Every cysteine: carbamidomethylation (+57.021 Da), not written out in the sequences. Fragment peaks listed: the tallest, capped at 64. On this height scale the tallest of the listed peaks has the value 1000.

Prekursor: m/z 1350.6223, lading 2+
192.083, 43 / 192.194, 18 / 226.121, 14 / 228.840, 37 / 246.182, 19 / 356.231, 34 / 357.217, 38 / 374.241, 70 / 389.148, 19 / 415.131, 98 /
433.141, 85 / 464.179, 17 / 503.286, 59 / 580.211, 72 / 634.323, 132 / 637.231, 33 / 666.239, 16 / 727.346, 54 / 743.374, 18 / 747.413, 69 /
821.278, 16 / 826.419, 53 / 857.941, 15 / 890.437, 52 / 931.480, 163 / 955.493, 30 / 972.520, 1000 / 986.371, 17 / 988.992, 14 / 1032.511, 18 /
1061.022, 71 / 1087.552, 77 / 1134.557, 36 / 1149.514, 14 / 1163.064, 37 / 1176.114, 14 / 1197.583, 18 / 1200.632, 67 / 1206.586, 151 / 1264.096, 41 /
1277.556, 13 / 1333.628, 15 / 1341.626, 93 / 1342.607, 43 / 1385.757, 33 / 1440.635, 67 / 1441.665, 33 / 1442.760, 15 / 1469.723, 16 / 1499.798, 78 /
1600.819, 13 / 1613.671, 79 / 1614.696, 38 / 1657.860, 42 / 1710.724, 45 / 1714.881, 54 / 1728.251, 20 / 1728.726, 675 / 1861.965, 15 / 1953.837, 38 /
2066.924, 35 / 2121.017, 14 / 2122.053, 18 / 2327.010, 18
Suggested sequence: [+42.0106]-MDSGFGSDFGGTGGGKLDPGAIMEQVK
ID confidence: near certain
Calculated mass: 2699.2207 Da
Error: +3.5 ppm
Share of listed intensity explained: 85%
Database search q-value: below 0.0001
Protein: Mitochondrial import inner membrane translocase subunit Tim13 (Timm13, P62075)
Location: 1-27
Order not fixed by the main ion series: G15-K16, P19-A21
Peaks accounted for: y2 at 246.18 | y3 at 374.24 | y4 at 503.29 | y5 at 634.32 | y6 at 747.41 | y9 at 972.52 | y10 at 1087.55 | y11 at 1200.63 | y13 at 1385.76 | y14 at 1442.76 | y15 at 1499.80 | y16 at 1600.82 | y17 at 1657.86 | y18 at 1714.88 | y18++ at 857.94 | y19 at 1861.97 | y19++ at 931.48 | y20++ at 988.99 | y21++ at 1032.51 | y22 at 2121.02 | y22++ at 1061.02 | y23++ at 1134.56 | y24++ at 1163.06 | y25++ at 1206.59 | y26++ at 1264.10 | b4 at 433.14 | b5 at 580.21 | b6 at 637.23 | b9 at 986.37 | b18 at 1728.73 | b21 at 1953.84 | b22 at 2066.92 | b24 at 2327.01 | b26++ at 1277.56 | y3-H2O at 356.23 | y3-NH3 at 357.22 | y9-NH3 at 955.49 | y25-H2O++ at 1197.58 | b4-H2O at 415.13 | b8-H2O at 821.28 | b18-H2O at 1710.72 | prec-H2O++ at 1341.63 | PGA internal at 226.12 | MEQ internal at 389.15

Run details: Sample source (organism): Mus musculus. Experimental condition: material: primary hepatocytes; genotype: liver-specific Cluh knockout. Cleaved with trypsin. Instrument: Q Exactive (fragmentation by HCD).